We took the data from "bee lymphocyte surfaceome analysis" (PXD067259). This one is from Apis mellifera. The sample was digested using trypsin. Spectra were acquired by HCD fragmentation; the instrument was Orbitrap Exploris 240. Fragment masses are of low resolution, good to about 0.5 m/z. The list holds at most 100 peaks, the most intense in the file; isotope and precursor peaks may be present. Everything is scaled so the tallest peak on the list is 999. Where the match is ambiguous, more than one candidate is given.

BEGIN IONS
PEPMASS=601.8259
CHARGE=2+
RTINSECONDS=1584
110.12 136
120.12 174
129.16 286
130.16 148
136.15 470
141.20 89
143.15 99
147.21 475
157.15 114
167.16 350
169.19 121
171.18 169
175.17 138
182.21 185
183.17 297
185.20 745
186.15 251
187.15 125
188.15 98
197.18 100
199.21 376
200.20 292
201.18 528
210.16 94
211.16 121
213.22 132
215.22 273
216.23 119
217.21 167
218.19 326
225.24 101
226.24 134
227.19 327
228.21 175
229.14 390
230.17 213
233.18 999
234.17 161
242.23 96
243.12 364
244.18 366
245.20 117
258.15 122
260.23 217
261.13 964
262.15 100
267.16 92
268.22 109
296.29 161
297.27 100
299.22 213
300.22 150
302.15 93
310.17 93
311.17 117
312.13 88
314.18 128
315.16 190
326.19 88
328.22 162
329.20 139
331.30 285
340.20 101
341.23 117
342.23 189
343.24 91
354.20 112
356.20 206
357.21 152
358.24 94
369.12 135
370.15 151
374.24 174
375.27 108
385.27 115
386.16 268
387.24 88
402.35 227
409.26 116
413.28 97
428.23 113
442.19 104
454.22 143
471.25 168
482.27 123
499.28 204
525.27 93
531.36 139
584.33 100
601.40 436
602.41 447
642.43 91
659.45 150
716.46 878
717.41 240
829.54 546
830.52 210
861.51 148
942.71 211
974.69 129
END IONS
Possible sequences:
1. EMILGQEALAK	0.99
Mods: none | Error: -0.3 ppm | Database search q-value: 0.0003 | From protein: Mannosyl-oligosaccharide glucosidase (LOC411730, A0A7M7GMC9) | Protein positions: 449-459 | Taxon: Apis mellifera | Measured neutral mass: 1201.637 Da | Order not fixed by the main ion series: E1-M2
Ion assignments: 233.18 -> a2, 261.13 -> b2, 716.46 -> y7, 829.54 -> y8, 201.18 -> y2-NH3, 147.21 -> y1, 243.12 -> b2-H2O, 218.19 -> y2, 129.16 -> y1-H2O, 331.30 -> y3, 717.41 -> y7 isotope, 402.35 -> y4, 942.71 -> y9, 830.52 -> y8 isotope, 356.20 -> b3-H2O, 374.24 -> b3, 659.45 -> y6, 531.36 -> y5, 385.27 -> y4-NH3, 642.43 -> y6-NH3